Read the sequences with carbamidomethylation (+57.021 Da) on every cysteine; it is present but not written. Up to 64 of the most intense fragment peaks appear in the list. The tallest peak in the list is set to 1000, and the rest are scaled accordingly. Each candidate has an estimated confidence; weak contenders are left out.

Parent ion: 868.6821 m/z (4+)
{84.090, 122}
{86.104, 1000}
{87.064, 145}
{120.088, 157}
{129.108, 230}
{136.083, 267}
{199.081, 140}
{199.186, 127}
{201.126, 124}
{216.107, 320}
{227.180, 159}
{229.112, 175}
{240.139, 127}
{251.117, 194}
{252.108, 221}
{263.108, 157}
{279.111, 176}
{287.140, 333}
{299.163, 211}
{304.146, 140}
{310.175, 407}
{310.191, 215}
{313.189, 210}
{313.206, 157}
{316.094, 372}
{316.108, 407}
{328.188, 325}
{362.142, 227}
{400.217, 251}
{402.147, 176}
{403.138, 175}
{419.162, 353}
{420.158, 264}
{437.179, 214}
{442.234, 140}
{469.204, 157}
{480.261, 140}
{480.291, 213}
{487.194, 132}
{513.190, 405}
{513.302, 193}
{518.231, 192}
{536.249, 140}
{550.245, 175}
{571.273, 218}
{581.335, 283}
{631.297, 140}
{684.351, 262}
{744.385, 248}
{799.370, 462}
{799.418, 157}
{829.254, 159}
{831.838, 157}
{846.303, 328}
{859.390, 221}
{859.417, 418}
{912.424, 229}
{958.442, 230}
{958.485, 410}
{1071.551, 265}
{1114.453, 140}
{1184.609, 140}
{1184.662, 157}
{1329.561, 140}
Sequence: EGM[Oxidation]SQSNNPSKEELDLIITNALIVDYTGIYK - very likely
Mass error: -3.9 ppm
Intensity explained: 30%
Backbone bonds with an ion: 9 of 30
Protein: Urease subunit beta (ureB, P69996)
Taxon: Helicobacter pylori
Measured neutral mass: 3470.699 Da
Residues the ladder does not order: E1-D15, L16-A21, G28-I29, Y30-K31
Marked peaks:
| m/z | ion |
|---|---|
| 310.175 | y(2) |
| 480.291 | y(4) |
| 581.335 | y(5) |
| 744.385 | y(6) |
| 859.417 | y(7) |
| 958.485 | y(8) |
| 1071.551 | y(9) |
| 1184.662 | y(10) |
| 831.838 | b(15)(2+) |
| 316.094 | b(3)-H2O |
| 846.303 | b(8)-H2O |
| 313.189 | internal-PSK |
| 328.188 | internal-IVD |
| 400.217 | internal-ITNA |
| 571.273 | internal-PSKEE |
| 684.351 | internal-PSKEEL |

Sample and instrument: Sample conditions: organism: Helicobacter pylori. Digested with trypsin.